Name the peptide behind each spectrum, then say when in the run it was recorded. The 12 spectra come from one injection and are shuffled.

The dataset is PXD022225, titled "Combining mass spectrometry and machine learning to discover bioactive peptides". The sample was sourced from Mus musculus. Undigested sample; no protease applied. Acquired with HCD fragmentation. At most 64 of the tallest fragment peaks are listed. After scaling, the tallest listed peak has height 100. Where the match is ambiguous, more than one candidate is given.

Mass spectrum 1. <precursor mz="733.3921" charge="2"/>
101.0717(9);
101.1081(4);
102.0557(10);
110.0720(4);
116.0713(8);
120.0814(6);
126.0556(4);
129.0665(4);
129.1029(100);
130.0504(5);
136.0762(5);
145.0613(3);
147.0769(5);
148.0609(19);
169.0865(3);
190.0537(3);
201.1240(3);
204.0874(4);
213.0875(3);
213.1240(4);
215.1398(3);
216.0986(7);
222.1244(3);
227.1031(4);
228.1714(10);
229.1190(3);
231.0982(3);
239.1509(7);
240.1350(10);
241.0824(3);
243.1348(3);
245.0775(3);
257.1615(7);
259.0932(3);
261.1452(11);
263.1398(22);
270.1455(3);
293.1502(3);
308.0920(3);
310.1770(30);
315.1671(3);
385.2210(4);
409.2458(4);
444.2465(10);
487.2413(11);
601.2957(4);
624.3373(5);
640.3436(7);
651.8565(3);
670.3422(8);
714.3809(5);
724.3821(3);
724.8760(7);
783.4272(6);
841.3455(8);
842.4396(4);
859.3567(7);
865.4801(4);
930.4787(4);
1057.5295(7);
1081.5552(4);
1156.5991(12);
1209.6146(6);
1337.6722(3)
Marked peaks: 310.1770 [y2], 1156.5991 [b10], 240.1350 [b2-NH3], 102.0557 [imm(E)], 101.0717 [imm(Q)], 1057.5295 [b9], 724.8760 [precursor-NH3²⁺], 257.1615 [b2], 239.1509 [b2-H2O], 1209.6146 [y10], 624.3373 [y5], 136.0762 [imm(Y)], 714.3809 [b6], 842.4396 [b7], 409.2458 [y3], 1081.5552 [y9], 601.2957 [b5], 385.2210 [b3], 865.4801 [y7], 101.1081 [a1], 293.1502 [y2-NH3], 1337.6722 [y11], 315.1671 [internal SQV], 724.3821 [precursor-H2O²⁺]
Rank 1: KQQSELQSQVKY, almost certain
Recorded at 24.6 min

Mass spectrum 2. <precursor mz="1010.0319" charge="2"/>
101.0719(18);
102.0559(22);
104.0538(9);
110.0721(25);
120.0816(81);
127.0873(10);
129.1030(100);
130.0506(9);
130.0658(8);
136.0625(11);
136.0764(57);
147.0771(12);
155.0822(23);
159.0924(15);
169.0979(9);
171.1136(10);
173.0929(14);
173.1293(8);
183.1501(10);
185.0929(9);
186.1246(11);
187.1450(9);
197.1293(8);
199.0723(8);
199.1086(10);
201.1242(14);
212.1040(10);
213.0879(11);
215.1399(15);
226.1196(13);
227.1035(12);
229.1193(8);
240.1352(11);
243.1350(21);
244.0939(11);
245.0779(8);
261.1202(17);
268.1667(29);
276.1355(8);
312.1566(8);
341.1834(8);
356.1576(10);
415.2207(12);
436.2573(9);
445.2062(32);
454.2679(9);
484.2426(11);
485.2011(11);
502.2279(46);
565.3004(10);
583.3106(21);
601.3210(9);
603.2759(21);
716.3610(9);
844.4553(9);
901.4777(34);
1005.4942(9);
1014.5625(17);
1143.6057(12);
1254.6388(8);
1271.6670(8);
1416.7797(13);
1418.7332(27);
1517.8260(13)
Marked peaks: 120.0816 [imm(F)], 502.2279 [y5], 901.4777 [y9], 445.2062 [y4], 268.1667 [b3-H2O], 1418.7332 [y13], 155.0822 [b2-H2O], 102.0559 [imm(E)], 603.2759 [y6], 583.3106 [b6-H2O], 243.1350 [internal LE], 101.0719 [imm(Q)], 1014.5625 [y10], 261.1202 [y2], 215.1399 [internal TL], 173.0929 [b2], 1416.7797 [b13], 1517.8260 [b14], 147.0771 [y1], 415.2207 [b4], 1143.6057 [y11], 244.0939 [y2-NH3], 186.1246 [internal GK], 484.2426 [b5-H2O], 485.2011 [y5-NH3], 356.1576 [internal GPSN], 171.1136 [internal LG], 716.3610 [y7], 130.0506 [y1-NH3], 1005.4942 [b9], 601.3210 [b6], 187.1450 [internal TL-CO], 185.0929 [internal PS], 844.4553 [y8], 1271.6670 [y12], 197.1293 [internal TL-H2O], 276.1355 [internal FQ], 1254.6388 [y12-NH3]
Rank 1: ATLESVFQELGKLTGPSNQ, almost certain
Recorded at 108.6 min

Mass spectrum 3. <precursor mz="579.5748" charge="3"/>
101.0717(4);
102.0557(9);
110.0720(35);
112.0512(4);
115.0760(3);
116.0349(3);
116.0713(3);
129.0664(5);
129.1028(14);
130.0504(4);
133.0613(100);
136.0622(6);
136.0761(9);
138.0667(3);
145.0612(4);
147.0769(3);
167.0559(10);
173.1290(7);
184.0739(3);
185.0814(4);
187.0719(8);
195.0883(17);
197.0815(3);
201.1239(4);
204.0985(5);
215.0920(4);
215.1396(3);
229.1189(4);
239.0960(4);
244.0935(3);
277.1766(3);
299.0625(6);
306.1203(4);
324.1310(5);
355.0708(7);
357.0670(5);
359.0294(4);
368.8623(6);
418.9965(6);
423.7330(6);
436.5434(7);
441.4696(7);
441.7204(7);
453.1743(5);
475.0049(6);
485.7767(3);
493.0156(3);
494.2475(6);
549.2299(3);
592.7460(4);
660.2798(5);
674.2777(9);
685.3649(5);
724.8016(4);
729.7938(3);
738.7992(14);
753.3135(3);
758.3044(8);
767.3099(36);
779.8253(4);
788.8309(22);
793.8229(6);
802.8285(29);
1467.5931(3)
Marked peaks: 133.0613 [y1], 767.3099 [b13²⁺], 110.0720 [imm(H)], 802.8285 [b14²⁺], 195.0883 [b2], 738.7992 [b12²⁺], 102.0557 [imm(E)], 674.2777 [b11²⁺], 136.0761 [imm(Y)], 187.0719 [y2-NH3], 758.3044 [b13-H2O²⁺], 793.8229 [b14-H2O²⁺], 204.0985 [y2], 129.0664 [internal GA], 453.1743 [b4], 324.1310 [b3], 101.0717 [internal GA-CO], 592.7460 [b10²⁺], 306.1203 [b3-H2O], 116.0349 [y1-NH3], 549.2299 [b9²⁺], 244.0935 [y3-NH3], 729.7938 [b12-H2O²⁺]
Rank 1: HGEETEEERSYEGAN, almost certain
Recorded at 13.3 min

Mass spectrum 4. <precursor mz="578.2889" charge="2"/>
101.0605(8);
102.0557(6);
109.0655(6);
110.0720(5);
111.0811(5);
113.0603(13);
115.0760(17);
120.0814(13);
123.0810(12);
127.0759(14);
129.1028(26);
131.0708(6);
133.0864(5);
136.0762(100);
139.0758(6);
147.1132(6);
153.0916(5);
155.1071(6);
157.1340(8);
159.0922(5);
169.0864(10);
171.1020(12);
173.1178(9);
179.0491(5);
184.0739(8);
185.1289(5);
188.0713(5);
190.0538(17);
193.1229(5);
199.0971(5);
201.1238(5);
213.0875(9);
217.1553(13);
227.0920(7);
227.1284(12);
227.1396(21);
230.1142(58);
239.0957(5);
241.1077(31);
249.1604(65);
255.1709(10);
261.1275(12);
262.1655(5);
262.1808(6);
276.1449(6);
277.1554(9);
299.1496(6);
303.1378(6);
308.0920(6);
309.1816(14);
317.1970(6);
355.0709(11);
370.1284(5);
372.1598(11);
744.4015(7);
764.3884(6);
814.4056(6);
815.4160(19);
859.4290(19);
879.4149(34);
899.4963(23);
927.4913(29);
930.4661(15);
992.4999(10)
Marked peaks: 136.0762 [imm(Y)], 249.1604 [a2], 879.4149 [y7], 129.1028 [y1-H2O], 815.4160 [y7-CH4SO], 992.4999 [y8], 277.1554 [b2], 102.0557 [imm(E)], 147.1132 [y1], 764.3884 [y6]
Rank 1: YLDEDM(+15.99)LLK, almost certain
Recorded at 50.5 min

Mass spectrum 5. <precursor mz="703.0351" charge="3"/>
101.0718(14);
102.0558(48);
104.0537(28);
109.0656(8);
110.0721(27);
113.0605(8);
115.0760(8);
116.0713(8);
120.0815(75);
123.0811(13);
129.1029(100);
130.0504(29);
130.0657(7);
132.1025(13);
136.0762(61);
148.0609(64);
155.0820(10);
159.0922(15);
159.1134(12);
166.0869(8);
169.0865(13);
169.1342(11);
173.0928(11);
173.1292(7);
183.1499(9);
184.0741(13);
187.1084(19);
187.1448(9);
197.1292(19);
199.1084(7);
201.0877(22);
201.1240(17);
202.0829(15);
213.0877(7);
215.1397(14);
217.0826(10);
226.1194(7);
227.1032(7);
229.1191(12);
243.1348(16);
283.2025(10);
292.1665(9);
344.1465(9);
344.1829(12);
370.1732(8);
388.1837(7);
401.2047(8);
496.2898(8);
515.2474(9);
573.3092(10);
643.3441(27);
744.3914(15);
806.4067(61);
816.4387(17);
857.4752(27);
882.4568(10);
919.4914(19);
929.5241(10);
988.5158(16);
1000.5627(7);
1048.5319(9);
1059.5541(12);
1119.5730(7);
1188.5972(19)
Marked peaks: 148.0609 [y1], 806.4067 [y7], 136.0762 [imm(Y)], 102.0558 [imm(E)], 130.0504 [y1-H2O], 104.0537 [imm(M)], 857.4752 [b8], 643.3441 [y6], 201.0877 [internal AE], 197.1292 [internal PV], 1188.5972 [b11], 187.1084 [b2], 919.4914 [y8], 988.5158 [b9], 243.1348 [internal EI], 744.3914 [b7], 202.0829 [internal SN], 215.1397 [internal EI-CO], 184.0741 [internal SN-H2O], 159.1134 [a2], 229.1191 [y2-H2O], 1059.5541 [b10], 344.1829 [y3], 169.1342 [internal PV-CO], 173.0928 [internal AE-CO], 155.0820 [internal GP], 882.4568 [b16²⁺], 1048.5319 [y9], 292.1665 [internal YK], 515.2474 [y5], 370.1732 [b4-H2O], 401.2047 [y4], 1119.5730 [y10], 388.1837 [b4]
Rank 1: VSNSVKEIMAEIYKNGPVE, almost certain
Recorded at 82.6 min

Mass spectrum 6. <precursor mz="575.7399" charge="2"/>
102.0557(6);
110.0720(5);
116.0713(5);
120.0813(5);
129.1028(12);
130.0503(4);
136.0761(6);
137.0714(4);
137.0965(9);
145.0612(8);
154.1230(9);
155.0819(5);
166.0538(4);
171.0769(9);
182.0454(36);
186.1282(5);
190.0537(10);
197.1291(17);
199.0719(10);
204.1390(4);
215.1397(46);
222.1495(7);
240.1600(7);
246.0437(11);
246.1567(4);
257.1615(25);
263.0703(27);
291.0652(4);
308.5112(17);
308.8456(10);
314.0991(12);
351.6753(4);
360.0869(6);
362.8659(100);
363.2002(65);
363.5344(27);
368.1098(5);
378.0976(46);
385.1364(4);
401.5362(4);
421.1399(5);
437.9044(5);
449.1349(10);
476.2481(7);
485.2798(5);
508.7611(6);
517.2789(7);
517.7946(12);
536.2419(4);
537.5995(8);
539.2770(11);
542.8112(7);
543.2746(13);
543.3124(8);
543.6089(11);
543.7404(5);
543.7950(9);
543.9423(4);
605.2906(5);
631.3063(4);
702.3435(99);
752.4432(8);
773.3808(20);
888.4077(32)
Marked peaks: 702.3435 [y6], 378.0976 [b3], 888.4077 [y8], 263.0703 [b2], 773.3808 [y7], 314.0991 [b3-CH4SO], 199.0719 [b2-CH4SO], 449.1349 [b4], 476.2481 [y4], 102.0557 [imm(E)], 360.0869 [b3-H2O], 543.7404 [precursor-CH4SO²⁺], 421.1399 [a4], 605.2906 [y5], 246.1567 [y2], 385.1364 [b4-CH4SO], 351.6753 [y6²⁺]
Rank 1: DM(+15.99)DAPETERA, almost certain
Recorded at 11.6 min

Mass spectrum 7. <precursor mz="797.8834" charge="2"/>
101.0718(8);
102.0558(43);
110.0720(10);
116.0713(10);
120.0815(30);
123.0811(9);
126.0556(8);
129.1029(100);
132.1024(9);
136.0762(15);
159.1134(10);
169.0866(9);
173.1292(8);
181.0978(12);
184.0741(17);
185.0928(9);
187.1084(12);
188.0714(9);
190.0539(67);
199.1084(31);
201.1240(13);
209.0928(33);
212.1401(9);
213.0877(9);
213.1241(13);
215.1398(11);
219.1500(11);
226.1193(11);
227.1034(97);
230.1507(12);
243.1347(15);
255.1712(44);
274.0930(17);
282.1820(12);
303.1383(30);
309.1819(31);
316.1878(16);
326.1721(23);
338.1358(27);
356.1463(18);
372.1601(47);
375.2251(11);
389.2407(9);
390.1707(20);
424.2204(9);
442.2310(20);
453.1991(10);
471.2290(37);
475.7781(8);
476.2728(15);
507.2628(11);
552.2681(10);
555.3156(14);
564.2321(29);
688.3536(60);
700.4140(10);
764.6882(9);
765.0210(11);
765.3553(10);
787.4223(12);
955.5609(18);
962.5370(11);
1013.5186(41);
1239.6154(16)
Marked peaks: 227.1034 [b2], 688.3536 [y6], 102.0558 [a1], 1013.5186 [y9], 209.0928 [b2-H2O], 199.1084 [a2], 564.2321 [b5-H2O], 338.1358 [b3-H2O], 326.1721 [internal PEV], 442.2310 [internal PDTK], 356.1463 [b3], 1239.6154 [y11], 476.2728 [y4], 555.3156 [internal PDTKL], 787.4223 [y7], 507.2628 [y9²⁺], 375.2251 [y3], 453.1991 [b4], 552.2681 [internal PEPEV]
Rank 1: EPEPEPEVPDTKLD, almost certain
Recorded at 45.7 min

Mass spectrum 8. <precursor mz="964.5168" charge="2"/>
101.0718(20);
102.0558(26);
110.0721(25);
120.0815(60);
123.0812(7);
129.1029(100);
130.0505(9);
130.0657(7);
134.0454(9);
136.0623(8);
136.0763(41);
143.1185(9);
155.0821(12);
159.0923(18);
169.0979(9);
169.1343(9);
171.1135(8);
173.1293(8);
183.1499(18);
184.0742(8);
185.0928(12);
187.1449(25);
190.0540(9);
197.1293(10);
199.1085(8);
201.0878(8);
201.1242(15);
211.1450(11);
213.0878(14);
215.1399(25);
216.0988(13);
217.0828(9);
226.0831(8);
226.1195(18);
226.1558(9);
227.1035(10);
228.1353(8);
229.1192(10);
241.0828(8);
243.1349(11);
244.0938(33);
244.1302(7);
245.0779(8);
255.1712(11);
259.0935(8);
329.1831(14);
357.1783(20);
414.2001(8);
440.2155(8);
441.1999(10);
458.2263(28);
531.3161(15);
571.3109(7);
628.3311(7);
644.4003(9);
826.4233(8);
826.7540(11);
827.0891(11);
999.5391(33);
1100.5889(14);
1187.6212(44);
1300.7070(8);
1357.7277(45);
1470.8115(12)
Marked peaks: 1357.7277 [y13], 1187.6212 [y11], 999.5391 [y9], 458.2263 [b4], 102.0558 [imm(E)], 215.1399 [b2], 187.1449 [a2], 357.1783 [internal LNE], 531.3161 [y5], 329.1831 [b3], 1100.5889 [y10], 1470.8115 [y14], 441.1999 [b4-NH3], 197.1293 [b2-H2O], 644.4003 [y6], 414.2001 [internal NELG], 1300.7070 [y12], 440.2155 [b4-H2O], 571.3109 [b5], 628.3311 [b6]
Rank 1: TLNELGISTPEELGLDKV, highly likely
Recorded at 86.6 min

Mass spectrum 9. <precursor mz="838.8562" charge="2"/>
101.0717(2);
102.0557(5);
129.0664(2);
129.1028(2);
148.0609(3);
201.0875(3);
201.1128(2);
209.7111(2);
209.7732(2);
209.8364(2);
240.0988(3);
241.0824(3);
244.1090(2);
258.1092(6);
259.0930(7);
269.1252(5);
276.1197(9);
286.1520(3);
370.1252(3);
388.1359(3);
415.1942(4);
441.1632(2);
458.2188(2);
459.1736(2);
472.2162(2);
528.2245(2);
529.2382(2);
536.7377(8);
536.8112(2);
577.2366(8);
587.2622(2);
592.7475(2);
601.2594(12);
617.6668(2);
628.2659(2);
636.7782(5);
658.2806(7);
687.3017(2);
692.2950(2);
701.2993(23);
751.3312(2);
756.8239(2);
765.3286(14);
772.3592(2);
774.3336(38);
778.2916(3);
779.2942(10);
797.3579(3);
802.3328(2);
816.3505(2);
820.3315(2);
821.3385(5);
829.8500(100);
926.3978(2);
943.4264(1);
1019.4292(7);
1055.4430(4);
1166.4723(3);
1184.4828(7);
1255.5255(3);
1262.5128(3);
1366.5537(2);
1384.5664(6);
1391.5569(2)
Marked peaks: 829.8500 [precursor-H2O²⁺], 774.3336 [y12²⁺], 701.2993 [b11²⁺], 765.3286 [b12²⁺], 601.2594 [b9²⁺], 276.1197 [y2], 536.7377 [b8²⁺], 1019.4292 [y8], 259.0930 [y2-NH3], 658.2806 [b5], 1184.4828 [b9-NH3], 1384.5664 [b11-NH3], 258.1092 [y2-H2O], 269.1252 [b2-NH3], 102.0557 [a1], 636.7782 [b10²⁺], 1055.4430 [b8-NH3], 415.1942 [b3], 1255.5255 [b10-NH3], 148.0609 [y1], 388.1359 [y3-NH3], 201.0875 [internal EA], 1262.5128 [y10], 797.3579 [b6-NH3], 286.1520 [b2], 592.7475 [b9-NH3²⁺], 472.2162 [b7²⁺], 692.2950 [b11-H2O²⁺], 1391.5569 [y11], 101.0717 [imm(Q)], 628.2659 [b10-NH3²⁺], 926.3978 [b7-NH3], 459.1736 [y4-NH3], 528.2245 [b8-NH3²⁺], 529.2382 [b4], 943.4264 [b7]
Rank 1: ERENEREEEAEQE, almost certain
Recorded at 8.4 min

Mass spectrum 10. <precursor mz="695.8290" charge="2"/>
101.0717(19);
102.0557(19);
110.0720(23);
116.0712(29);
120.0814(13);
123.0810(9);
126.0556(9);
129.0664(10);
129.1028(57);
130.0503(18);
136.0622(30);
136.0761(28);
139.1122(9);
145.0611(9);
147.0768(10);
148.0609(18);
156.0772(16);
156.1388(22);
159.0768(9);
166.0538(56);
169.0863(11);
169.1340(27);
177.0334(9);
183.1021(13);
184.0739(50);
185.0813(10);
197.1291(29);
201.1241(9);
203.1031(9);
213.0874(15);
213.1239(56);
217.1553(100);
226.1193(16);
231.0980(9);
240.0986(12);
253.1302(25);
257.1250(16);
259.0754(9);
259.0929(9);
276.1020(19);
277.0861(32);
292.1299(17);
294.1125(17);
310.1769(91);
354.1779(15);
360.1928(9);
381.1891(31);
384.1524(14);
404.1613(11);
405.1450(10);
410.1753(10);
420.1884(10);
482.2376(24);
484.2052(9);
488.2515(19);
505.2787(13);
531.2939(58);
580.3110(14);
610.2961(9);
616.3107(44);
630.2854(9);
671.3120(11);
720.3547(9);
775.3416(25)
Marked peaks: 166.0538 [y1], 616.3107 [b5], 277.0861 [y2-NH3], 197.1291 [b2], 136.0761 [imm(Y)], 169.1340 [a2], 775.3416 [y6], 482.2376 [internal QQPQ], 102.0557 [y1-CH4SO], 101.0717 [imm(Q)], 488.2515 [b4], 276.1020 [y2-H2O], 294.1125 [y2], 354.1779 [internal QQP], 404.1613 [y3-H2O], 405.1450 [y3-NH3], 420.1884 [internal YQQ], 360.1928 [b3], 610.2961 [internal PQQQQ]
Rank 1: PVYQQPQQQQM(+15.99), almost certain
Recorded at 19.9 min

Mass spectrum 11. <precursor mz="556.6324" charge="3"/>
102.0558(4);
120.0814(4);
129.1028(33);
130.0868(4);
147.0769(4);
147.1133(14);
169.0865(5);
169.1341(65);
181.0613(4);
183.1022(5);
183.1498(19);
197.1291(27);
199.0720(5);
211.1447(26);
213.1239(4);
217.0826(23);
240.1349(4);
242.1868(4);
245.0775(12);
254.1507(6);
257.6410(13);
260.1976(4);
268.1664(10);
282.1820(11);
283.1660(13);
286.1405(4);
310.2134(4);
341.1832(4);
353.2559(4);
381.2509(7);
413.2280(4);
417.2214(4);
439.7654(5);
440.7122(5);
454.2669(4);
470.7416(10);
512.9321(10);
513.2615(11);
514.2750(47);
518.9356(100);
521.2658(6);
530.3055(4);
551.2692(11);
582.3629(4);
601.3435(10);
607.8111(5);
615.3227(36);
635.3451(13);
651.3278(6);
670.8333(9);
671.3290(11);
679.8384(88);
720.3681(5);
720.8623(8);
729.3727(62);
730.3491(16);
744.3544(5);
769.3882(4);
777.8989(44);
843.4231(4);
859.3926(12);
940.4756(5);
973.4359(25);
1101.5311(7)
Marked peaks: 518.9356 [y14³⁺], 679.8384 [y12²⁺], 169.1341 [internal PV-CO], 729.3727 [y13²⁺], 514.2750 [y4], 777.8989 [y14²⁺], 615.3227 [y5], 197.1291 [internal PV], 211.1447 [b2], 973.4359 [y8], 217.0826 [internal DT], 183.1498 [a2], 730.3491 [y6], 257.6410 [y4²⁺], 245.0775 [internal ED], 859.3926 [y7], 551.2692 [y9²⁺], 671.3290 [y12-NH3²⁺], 670.8333 [y12-H2O²⁺], 720.8623 [y13-NH3²⁺], 1101.5311 [y9], 651.3278 [y11²⁺], 254.1507 [internal PVG], 607.8111 [y10²⁺], 199.0720 [internal DT-H2O], 720.3681 [y13-H2O²⁺], 147.0769 [y1], 310.2134 [b3], 341.1832 [internal PVGS], 582.3629 [internal PVGSLK], 242.1868 [internal LK], 102.0558 [imm(E)], 454.2669 [b5], 417.2214 [y3], 769.3882 [y14-NH3²⁺]
Rank 1: IPVGSLKNEDTPNRQ, almost certain
Recorded at 25.5 min

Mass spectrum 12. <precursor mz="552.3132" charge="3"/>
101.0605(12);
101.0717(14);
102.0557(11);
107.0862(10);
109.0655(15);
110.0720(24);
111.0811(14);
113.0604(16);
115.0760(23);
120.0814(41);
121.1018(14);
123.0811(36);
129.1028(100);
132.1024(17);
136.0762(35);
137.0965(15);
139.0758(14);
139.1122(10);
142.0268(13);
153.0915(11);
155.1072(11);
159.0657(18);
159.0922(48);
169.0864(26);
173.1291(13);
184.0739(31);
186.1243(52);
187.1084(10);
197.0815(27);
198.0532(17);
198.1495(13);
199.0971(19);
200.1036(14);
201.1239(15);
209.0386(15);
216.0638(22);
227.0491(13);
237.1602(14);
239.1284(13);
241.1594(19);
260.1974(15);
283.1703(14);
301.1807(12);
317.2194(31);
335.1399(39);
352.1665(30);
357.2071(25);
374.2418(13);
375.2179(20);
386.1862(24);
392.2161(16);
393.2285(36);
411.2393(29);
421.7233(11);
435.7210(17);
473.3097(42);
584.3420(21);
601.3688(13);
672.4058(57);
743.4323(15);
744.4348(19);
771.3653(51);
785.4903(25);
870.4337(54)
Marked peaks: 672.4058 [y7], 870.4337 [b8], 771.3653 [b7], 473.3097 [y5], 317.2194 [y3], 785.4903 [y8], 386.1862 [b7²⁺], 584.3420 [y6-NH3], 199.0971 [b4-NH3²⁺], 435.7210 [b8²⁺], 132.1024 [y1], 260.1974 [y2], 237.1602 [y5²⁺], 101.0717 [imm(Q)], 601.3688 [y6], 102.0557 [imm(E)]
Rank 1: NGKNIEDVIAQGVGKL, almost certain
Recorded at 78.0 min